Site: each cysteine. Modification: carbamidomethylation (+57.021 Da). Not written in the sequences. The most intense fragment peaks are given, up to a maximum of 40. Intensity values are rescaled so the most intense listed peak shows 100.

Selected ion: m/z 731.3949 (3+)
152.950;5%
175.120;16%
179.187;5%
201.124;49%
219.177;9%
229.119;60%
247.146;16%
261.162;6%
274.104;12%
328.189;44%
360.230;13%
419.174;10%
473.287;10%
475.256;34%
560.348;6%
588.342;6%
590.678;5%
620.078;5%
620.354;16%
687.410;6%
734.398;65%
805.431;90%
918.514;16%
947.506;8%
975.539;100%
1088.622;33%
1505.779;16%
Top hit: DIVFLVDGSSALGLANFNAIR
Chance of being right: 99%
Close rivals: none close
Modified residues: none
Formula: C99H158N26O30
Calculated mass: 2191.1637 Da
Matched intensity: 91%
Bond coverage: 13 of 20
Organism: Homo sapiens
Ion assignments:
152.950;5% none
175.120;16% y1
179.187;5% none
201.124;49% a2
219.177;9% none
229.119;60% b2
247.146;16% int. VF
261.162;6% int. FL
274.104;12% none
328.189;44% b3
360.230;13% int. IVF
419.174;10% none
473.287;10% y4
475.256;34% b4
560.348;6% a5
588.342;6% b5
590.678;5% none
620.078;5% none
620.354;16% y5
687.410;6% b6
734.398;65% y6
805.431;90% y7
918.514;16% y8
947.506;8% none
975.539;100% y9
1088.622;33% y10
1505.779;16% y15

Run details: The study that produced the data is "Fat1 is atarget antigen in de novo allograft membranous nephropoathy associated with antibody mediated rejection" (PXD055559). Species sampled: Homo sapiens. Sample conditions: material: kidney allograft glomeruli (laser-microdissected, FFPE). The digesting enzyme was trypsin. Data were collected on Q Exactive.